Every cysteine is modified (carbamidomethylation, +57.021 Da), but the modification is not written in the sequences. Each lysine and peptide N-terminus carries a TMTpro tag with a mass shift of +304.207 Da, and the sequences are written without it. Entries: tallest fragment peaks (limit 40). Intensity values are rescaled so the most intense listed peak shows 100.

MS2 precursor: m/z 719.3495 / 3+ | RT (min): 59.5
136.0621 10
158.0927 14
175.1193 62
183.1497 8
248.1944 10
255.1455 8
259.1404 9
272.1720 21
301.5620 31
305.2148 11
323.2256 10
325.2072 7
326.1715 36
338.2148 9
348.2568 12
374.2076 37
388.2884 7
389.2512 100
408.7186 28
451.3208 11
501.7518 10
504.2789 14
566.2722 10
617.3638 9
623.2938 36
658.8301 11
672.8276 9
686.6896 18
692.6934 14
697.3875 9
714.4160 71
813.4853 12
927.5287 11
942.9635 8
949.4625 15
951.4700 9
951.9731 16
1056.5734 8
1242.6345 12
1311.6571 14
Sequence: GRNDS[Phospho]GEENVPLDLTR, firm
Mods: phosphorylation on S5
Elemental formula: C79[13C]7H144N25[15N]2O35P
Precursor mass error: +1.6 ppm
Share of listed intensity explained: 71%
Cleavages seen: 10 of 15
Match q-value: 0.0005
Protein match: Rapamycin-insensitive companion of mTOR (Rictor, Q6QI06)
Location: 17-32
Protein's organism: Mus musculus
Measured neutral mass: 2155.027 Da
Residues whose order the peaks leave open: G1-D4, G6-E7, L14-T15
What each peak is: y1 at 175.1193 | y3 at 389.2512 | y4 at 504.2789 | y5 at 617.3638 | y6 at 714.4160 | y7 at 813.4853 | y8 at 927.5287 | y9 at 1056.5734 | y11 at 1242.6345 | b4 2+ at 374.2076 | y1-NH3 at 158.0927 | y2-NH3 at 259.1404 | y6-NH3 at 697.3875 | y12-H3PO4 at 1311.6571 | b5-H3PO4 2+ at 408.7186 | b7-H3PO4 2+ at 501.7518 | b8-H3PO4 2+ at 566.2722 | b9-H3PO4 2+ at 623.2938 | b10-H3PO4 2+ at 672.8276 | precursor-H3PO4 3+ at 686.6896 | internal-PLD at 326.1715 | cleaved tag at 305.2148

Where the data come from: The sample was obtained from Mus musculus. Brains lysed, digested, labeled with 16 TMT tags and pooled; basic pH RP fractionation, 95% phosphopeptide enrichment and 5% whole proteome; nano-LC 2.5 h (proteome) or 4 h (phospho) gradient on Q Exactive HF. Sample conditions: material: brain. Protein cleavage by trypsin. Fragment spectra were generated by HCD and measured on Q Exactive HF.